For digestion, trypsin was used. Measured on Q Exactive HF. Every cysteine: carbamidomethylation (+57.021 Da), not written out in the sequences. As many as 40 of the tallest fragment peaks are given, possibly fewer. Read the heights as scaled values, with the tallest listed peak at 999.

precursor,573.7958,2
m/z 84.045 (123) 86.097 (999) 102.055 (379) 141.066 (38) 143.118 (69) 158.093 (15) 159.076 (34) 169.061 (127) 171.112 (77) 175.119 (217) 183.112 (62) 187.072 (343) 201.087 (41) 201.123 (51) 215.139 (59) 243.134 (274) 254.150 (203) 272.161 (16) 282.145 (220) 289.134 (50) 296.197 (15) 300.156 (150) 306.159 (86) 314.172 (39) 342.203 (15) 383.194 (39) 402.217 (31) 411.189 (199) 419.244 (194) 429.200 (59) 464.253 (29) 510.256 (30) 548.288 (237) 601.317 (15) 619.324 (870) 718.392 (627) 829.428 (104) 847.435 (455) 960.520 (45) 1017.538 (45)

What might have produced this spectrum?
1. EGLEVAELMR (almost certain)

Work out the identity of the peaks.
imm. E-H2O (84.05), imm. L/I (86.10), a(1) (102.06), int(GL-CO) (143.12), y(1)-NH3 (158.09), a(2) (159.08), b(2)-H2O (169.06), int(GL) (171.11), y(1) (175.12), b(2) (187.07), int(AE) (201.09), int(LE-CO) (215.14), int(LE) (243.13), a(3) (272.16), b(3)-H2O (282.15), y(2)-NH3 (289.13), b(3) (300.16), y(2) (306.16), int(AEL) (314.17), int(LEV) (342.20), y(3)-NH3 (402.22), b(4)-H2O (411.19), y(3) (419.24), b(4) (429.20), b(5)-H2O (510.26), y(4) (548.29), y(5)-H2O (601.32), y(5) (619.32), y(6) (718.39), y(7)-H2O (829.43), y(7) (847.44), y(8) (960.52), y(9) (1017.54)

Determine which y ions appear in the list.
y1, y2, y3, y4, y5, y6, y7, y8 and y9.